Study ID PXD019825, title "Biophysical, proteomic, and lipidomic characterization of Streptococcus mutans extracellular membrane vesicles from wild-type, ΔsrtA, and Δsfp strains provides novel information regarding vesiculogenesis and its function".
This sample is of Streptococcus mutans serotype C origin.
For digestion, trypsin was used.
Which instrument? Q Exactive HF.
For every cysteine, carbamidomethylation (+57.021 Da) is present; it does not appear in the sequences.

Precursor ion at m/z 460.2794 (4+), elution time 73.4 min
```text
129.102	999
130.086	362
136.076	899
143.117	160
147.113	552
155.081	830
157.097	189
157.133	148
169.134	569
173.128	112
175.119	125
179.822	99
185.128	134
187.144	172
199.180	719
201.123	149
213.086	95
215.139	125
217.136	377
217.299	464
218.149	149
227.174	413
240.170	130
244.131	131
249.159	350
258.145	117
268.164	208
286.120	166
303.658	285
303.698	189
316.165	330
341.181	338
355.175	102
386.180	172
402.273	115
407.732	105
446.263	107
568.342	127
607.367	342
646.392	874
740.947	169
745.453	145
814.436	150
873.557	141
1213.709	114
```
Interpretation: IIMPGIPDKKVPFALAK (prob. 99%)
Mods: none
Theoretical neutral mass: 1837.0899 Da
Intensity explained: 49%
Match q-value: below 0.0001
Organism: Streptococcus mutans
Residues the ladder does not order: P4-I6, P7-K9, P12-F13, A14-L15
Peak assignments: y1-18 (129.102), y1-17 (130.086), y1 (147.113), a2 (199.180), y2-17 (201.123), y2 (218.149), b2 (227.174), PGI internal (268.164), MPG internal (286.120), PFA internal (316.165), PDK internal (341.181), y4 (402.273), PDKKV internal (568.342), y11^2+ (607.367), y6 (646.392), y14^2+ (740.947), y7 (745.453), y8 (873.557)